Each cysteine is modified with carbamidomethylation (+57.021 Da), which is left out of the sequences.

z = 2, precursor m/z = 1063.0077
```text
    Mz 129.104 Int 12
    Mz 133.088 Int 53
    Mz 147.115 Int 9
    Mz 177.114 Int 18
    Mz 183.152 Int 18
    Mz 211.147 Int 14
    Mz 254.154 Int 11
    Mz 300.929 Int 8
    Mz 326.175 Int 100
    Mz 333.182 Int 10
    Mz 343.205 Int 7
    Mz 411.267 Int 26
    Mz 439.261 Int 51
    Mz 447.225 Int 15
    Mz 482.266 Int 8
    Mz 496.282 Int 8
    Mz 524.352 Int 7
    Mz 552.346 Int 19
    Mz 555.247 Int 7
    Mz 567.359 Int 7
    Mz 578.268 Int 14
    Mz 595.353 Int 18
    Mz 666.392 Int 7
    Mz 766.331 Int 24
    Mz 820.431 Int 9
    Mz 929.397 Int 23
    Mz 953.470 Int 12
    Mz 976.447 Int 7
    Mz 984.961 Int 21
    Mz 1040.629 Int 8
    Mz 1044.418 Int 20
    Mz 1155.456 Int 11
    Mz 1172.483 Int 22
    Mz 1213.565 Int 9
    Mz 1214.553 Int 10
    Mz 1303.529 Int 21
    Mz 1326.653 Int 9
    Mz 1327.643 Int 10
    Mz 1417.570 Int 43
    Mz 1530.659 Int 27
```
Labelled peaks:
129.104 → a2
147.115 → y1
183.152 → PL-CO internal
211.147 → PL internal
254.154 → b3
326.175 → PLD internal
333.182 → y3
439.261 → PLDI internal
447.225 → y4
482.266 → b5
552.346 → PLDII internal
567.359 → a6
578.268 → y5
595.353 → b6
666.392 → PLDIIN internal
766.331 → y7
929.397 → y8
976.447 → y17-NH3^2
984.961 → y17^2
1044.418 → y9
1155.456 → y10-NH3
1172.483 → y10
1303.529 → y11
1417.570 → y12
1530.659 → y13
Best match: GVPLDIINMQDYGMMNGEK (confidence 99%)
PTMs: none
Formula: C90H145N23O30S3
Matched intensity: 73%
Backbone bonds with an ion: 14 of 18
From protein: PTS sugar transporter subunit IIB (RAK27_08300, A0AAW9JYT5)
Protein positions: 77-95
Species: Carnobacterium maltaromaticum

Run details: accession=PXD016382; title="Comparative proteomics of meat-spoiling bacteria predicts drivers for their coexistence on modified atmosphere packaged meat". Experimental condition: material: bacterial cells; medium: meat simulation medium; time: exponential growth phase. Proteins were proteolysed with trypsin. Run on Q Exactive HF-X, fragmented with HCD.